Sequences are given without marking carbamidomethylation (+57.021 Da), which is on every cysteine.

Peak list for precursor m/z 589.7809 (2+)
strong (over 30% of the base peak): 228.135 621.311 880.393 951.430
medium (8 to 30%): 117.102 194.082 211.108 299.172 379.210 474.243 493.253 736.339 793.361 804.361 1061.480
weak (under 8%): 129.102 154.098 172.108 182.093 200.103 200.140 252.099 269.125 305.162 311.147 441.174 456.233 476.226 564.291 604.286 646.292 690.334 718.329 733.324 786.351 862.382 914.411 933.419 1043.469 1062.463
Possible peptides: {"VQASGN[Deamidated]GANGRF": "firm"}
PTMs: deamidation on N6 | Calculated monoisotopic mass: 1177.5476 Da | Explained intensity: 82% | Bond coverage: 8 of 11 | Precursor neutral mass: 1177.547 Da
Fragment assignments:
172.108: internal QA-CO
200.103: internal QA
200.140: a2
211.108: b2-NH3
228.135: b2
299.172: b3
305.162: y2-NH3
379.210: y3
493.253: y4
564.291: y5
604.286: y6-NH3
621.311: y6
736.339: y7
793.361: y8
862.382: y9-H2O
880.393: y9
933.419: y10-H2O
951.430: y10
1061.480: y11-H2O
1062.463: y11-NH3

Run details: The sample originates from Caenorhabditis elegans. Sample details: strain: syp-4::ha(ie29); gfp::cosa-1(meIs8); genotype: HA-tagged SYP-4, GFP-tagged COSA-1; material: meiotic nuclei from germline; time: young adult (48 hours after L1); medium: peptone-enriched nematode growth medium with E. coli OP50; treatment: bait: anti-HA antibody (SYP-4::HA); extract: anti-HA immunoprecipitation, in-gel digestion. The digesting enzyme was chymotrypsin.